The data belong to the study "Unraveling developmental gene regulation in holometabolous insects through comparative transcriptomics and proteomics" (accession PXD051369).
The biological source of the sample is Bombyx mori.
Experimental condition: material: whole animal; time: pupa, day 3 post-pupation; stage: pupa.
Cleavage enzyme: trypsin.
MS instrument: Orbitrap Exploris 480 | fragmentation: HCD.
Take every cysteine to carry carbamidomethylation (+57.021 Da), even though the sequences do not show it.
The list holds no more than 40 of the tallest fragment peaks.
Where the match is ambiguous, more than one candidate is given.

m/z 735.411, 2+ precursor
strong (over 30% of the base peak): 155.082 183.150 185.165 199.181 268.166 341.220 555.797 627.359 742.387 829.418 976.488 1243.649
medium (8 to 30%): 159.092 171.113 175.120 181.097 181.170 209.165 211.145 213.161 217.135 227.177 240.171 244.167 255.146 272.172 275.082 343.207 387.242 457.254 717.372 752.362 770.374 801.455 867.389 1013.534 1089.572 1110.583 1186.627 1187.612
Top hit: LIGPLFSDGINAPR (firm, 99%)
Mods: none | Calculated monoisotopic mass: 1468.8038 Da | Source protein: Chorion peroxidase (A0A8R2QSE3) | Residues: 175-188 | Protein's organism: Bombyx mori | Precursor neutral mass: 1468.807 Da | Stretches of unproven order: G9-I10
Matched peaks: 175.120 [y(1)], 272.172 [y(2)], 343.207 [y(3)], 457.254 [y(4)], 627.359 [y(6)], 742.387 [y(7)], 829.418 [y(8)], 976.488 [y(9)], 1089.572 [y(10)], 1186.627 [y(11)], 1243.649 [y(12)], 227.177 [b(2)], 255.146 [y(2)-NH3], 209.165 [b(2)-H2O], 1110.583 [b(11)-NH3], 199.181 [a(2)], 155.082 [internal GP], 171.113 [internal IG], 183.150 [internal PL-CO], 211.145 [internal PL], 268.166 [internal IGP]